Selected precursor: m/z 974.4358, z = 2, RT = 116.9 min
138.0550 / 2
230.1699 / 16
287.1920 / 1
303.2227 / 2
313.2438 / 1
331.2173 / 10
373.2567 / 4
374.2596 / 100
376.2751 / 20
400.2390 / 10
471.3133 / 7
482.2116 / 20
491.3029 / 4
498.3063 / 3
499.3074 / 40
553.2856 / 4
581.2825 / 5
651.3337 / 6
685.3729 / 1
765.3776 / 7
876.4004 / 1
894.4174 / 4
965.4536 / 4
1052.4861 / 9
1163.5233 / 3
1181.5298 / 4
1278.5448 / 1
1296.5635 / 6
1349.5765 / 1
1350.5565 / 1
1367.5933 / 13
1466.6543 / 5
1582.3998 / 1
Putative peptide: [TMT6plex]-TC[Trioxidation]VADESAENC[Carbamidomethyl]DK[TMT6plex]
Conf.: good
Formula: C70[13C]8H128N18[15N]2O33S2
Calculated monoisotopic mass: 1946.8603 Da
Share of listed intensity explained: 46%
Bonds covered: 12 of 12
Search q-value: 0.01
Protein: Albumin (ALB, P02768)
Residues: 76-88
Measured neutral mass: 1946.857 Da
Residues the ladder does not order: none
Explained peaks:
| m/z | ion |
|---|---|
| 482.21 | b2 |
| 376.28 | y1 |
| 230.17 | intact tag |
| 1367.59 | y10 |
| 331.22 | b1 |
| 1052.49 | y7 |
| 765.38 | y4 |
| 651.33 | y3 |
| 1296.56 | y9 |
| 581.28 | b3 |
| 1466.65 | y11 |
| 965.45 | y6 |
| 1181.53 | y8 |
| 553.29 | a3 |
| 491.30 | y2 |
| 894.42 | y5 |
| 1163.52 | y8-H2O |
| 303.22 | a1 |
| 876.40 | y5-H2O |
| 1350.56 | y10-NH3 |
| 1349.58 | y10-H2O |
| 1278.54 | y9-H2O |

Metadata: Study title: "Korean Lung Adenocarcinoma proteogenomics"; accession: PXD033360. Sample: Homo sapiens. Digest: trypsin. Precursors were fragmented using HCD; instrument: Q Exactive.